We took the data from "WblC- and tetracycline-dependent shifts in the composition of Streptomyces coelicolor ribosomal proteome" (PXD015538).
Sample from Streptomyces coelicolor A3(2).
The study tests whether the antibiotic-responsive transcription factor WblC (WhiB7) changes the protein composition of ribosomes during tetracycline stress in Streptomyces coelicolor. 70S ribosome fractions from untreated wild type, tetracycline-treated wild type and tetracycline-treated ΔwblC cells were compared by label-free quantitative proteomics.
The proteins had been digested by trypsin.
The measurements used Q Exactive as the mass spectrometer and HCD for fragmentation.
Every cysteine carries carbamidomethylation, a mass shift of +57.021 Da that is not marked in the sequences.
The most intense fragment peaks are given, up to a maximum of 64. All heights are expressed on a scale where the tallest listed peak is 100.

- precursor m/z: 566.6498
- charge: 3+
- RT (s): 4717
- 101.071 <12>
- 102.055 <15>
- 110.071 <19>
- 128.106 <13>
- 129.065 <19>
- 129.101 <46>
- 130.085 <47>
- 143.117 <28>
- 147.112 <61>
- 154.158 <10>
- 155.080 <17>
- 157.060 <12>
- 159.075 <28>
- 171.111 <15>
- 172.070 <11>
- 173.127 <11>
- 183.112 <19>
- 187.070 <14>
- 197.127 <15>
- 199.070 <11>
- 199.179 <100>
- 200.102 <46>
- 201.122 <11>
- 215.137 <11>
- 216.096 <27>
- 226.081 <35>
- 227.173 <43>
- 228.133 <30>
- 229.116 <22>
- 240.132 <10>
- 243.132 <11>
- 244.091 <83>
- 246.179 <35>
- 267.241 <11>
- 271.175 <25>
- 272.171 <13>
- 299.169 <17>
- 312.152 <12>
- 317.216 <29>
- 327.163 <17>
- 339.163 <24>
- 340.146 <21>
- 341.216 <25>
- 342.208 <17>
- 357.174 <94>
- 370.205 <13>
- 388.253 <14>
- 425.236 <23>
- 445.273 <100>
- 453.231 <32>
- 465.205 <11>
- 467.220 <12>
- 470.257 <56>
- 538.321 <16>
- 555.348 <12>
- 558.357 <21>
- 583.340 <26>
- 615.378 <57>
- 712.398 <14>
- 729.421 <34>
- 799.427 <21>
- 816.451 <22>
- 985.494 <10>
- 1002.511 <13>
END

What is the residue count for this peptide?
A total of 17 residues.

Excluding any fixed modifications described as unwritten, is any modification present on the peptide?
Negative.

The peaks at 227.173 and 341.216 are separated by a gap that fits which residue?
The interval measures 114.043 and matches asparagine (N), residue mass 114.043.

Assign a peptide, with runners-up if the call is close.
1. LLNELLDASNGLGAAVK [0.99]

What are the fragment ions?
101.071 internal-GA-CO, 102.055 imm E, 129.065 internal-GA, 129.101 y1-H2O, 130.085 y1-NH3, 143.117 internal-GL-CO, 147.112 y1, 159.075 internal-AS, 171.111 internal-GL, 172.070 internal-NG, 187.070 internal-DA, 199.179 a2, 200.102 internal-GAA, 201.122 internal-LD-CO, 215.137 internal-EL-CO, 216.096 internal-NE-CO, 226.081 internal-NE-H2O, 227.173 b2, 228.133 internal-LN, 229.116 internal-LD, 243.132 internal-EL, 244.091 internal-NE, 246.179 y2, 299.169 internal-GLGA, 317.216 y3, 339.163 internal-LNE-H2O, 341.216 b3, 357.174 internal-LNE, 388.253 y4, 445.273 y5, 453.231 b4-NH3, 470.257 b4, 555.348 a5, 558.357 y6, 583.340 b5, 615.378 y7, 712.398 y8-NH3, 729.421 y8, 799.427 y9-NH3, 816.451 y9, 985.494 y11-NH3, 1002.511 y11

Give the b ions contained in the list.
b2, b3, b4 and b5.

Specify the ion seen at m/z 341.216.
m/z 341.216 is due to b3, that is, the first 3 residues (LLN), charge 1+.

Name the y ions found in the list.
y1, y2, y3, y4, y5, y6, y7, y8, y9 and y11.